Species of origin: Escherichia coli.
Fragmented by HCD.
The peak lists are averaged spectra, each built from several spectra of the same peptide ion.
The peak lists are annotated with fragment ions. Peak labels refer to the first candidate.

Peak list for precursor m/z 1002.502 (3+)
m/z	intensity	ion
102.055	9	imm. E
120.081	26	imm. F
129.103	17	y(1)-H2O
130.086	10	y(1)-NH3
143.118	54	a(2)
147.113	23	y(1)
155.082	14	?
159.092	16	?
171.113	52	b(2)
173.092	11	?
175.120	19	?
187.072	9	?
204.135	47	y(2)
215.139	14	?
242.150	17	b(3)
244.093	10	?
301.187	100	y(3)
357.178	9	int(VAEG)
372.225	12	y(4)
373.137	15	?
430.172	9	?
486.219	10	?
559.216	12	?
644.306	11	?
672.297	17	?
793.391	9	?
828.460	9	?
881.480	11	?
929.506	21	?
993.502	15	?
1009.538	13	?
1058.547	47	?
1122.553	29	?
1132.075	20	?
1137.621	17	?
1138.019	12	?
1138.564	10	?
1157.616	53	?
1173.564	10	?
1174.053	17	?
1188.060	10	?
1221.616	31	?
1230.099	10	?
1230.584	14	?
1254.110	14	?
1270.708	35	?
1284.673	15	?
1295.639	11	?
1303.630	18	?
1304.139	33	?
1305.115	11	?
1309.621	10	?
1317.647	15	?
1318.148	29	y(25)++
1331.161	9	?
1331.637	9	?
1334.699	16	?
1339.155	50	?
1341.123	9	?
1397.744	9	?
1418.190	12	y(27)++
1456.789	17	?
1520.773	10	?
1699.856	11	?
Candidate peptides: {"AVAEGANM(co2)PTTIEATELFQQAGVLFAPGK": 0.90}
Molecular formula: C133H209N33O44S | Monoisotopic mass: 3004.4852 Da | Bond coverage: 7 of 28 | Protein: NADP-specific glutamate dehydrogenase (gdhA, P00370) | Location: 342-370 | Protein's organism: Escherichia coli